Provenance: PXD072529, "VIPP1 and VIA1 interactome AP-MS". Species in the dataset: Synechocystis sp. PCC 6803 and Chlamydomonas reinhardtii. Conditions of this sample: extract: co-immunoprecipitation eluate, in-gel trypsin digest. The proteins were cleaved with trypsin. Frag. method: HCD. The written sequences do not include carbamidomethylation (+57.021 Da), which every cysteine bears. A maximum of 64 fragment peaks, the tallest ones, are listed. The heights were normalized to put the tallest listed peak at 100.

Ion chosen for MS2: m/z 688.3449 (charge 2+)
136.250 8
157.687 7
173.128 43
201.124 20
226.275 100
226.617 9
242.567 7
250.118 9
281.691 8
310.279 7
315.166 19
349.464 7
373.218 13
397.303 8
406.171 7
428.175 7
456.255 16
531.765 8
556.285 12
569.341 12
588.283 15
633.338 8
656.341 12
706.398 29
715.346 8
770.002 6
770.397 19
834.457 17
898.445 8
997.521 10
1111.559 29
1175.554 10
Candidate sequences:
  TVNYQHIM[Oxidation]PTR (confidence 0.99)
Calculated mass: 1374.6714 Da; Cleavages seen: 6 of 10; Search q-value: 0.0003; From protein: 60S ribosomal protein L27 (CHLRE_17g701650v5, A8IQC1); Position in protein: 74-84; Precursor neutral mass: 1374.675 Da
Annotation:
- 373.218: y3
- 633.338: y5
- 770.397: y6
- 898.445: y7
- 1175.554: y9
- 588.283: y9 2+
- 201.124: b2
- 315.166: b3
- 456.255: y4-CH4SO
- 569.341: y5-CH4SO
- 706.398: y6-CH4SO
- 834.457: y7-CH4SO
- 997.521: y8-CH4SO
- 1111.559: y9-CH4SO
- 556.285: y9-CH4SO 2+
- 173.128: a2
- 656.341: precursor-CH4SO 2+
- 406.171: internal NYQ